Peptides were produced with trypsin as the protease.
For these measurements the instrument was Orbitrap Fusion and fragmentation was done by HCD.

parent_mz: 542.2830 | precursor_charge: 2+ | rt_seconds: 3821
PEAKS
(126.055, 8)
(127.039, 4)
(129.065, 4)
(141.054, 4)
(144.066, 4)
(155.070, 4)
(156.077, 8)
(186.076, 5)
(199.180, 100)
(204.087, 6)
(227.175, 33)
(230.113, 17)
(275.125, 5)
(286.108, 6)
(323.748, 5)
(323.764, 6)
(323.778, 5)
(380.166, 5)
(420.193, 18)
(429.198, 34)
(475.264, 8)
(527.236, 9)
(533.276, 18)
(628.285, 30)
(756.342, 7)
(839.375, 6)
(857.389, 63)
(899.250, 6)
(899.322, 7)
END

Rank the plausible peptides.
LITQTFSHH
Probability: 0.99
Could also be: -

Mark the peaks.
- 156.08: y1+
- 199.18: a2+
- 227.18: b2+
- 230.11: TQ internal
- 275.13: y2-H2O+
- 380.17: y3+
- 420.19: y7-H2O++
- 429.20: y7++
- 527.24: y4+
- 533.28: precursor-H2O++
- 628.29: y5+
- 756.34: y6+
- 839.38: y7-H2O+
- 857.39: y7+

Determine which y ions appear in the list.
y1, y3, y4, y5, y6 and y7.

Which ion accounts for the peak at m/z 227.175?
That peak, m/z 227.175, is b2+: the first 2 residues (LI), charge 1+.

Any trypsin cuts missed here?
The peptide contains none.